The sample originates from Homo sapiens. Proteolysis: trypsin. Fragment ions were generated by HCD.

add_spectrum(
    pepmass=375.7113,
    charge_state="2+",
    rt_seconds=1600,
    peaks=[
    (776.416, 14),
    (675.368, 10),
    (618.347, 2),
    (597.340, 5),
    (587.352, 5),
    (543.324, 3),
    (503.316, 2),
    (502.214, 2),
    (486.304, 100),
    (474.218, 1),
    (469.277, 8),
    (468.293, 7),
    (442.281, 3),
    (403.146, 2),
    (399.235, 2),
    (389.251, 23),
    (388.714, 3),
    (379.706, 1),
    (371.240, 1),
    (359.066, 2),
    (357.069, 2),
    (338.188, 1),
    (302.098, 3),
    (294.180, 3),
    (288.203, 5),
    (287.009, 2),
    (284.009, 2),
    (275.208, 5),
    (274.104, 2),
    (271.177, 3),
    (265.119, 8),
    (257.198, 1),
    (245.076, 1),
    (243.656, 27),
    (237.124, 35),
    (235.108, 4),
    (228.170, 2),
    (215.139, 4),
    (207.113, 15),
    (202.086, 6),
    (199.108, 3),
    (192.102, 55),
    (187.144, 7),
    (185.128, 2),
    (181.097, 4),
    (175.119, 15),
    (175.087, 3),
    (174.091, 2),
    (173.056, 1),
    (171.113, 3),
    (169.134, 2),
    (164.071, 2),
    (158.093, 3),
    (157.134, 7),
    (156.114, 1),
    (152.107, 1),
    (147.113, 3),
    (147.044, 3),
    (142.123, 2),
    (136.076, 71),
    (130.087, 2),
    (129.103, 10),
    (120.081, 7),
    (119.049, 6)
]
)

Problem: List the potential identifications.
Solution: YTPTLR
Reliability: 0.99

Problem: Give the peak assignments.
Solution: {"y(4)": 486.304, "imm Y": 136.076, "a(2)": 237.124, "y(4)²⁺": 243.656, "y(3)": 389.251, "y(1)": 175.119, "y(4)-NH3": 469.277, "b(2)": 265.119, "TL-CO internal": 187.144, "y(4)-H2O": 468.293, "y(5)": 587.352, "y(2)": 288.203, "TL internal": 215.139, "TP-H2O internal": 181.097, "TP internal": 199.108, "TP-CO internal": 171.113, "y(2)-NH3": 271.177, "y(5)²⁺": 294.180, "y(1)-NH3": 158.093, "y(3)-H2O": 371.240}

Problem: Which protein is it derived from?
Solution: Hepatocyte growth factor-like protein (MST1, P26927), residues 144 to 149.

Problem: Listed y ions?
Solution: y1, y2, y3, y4 and y5.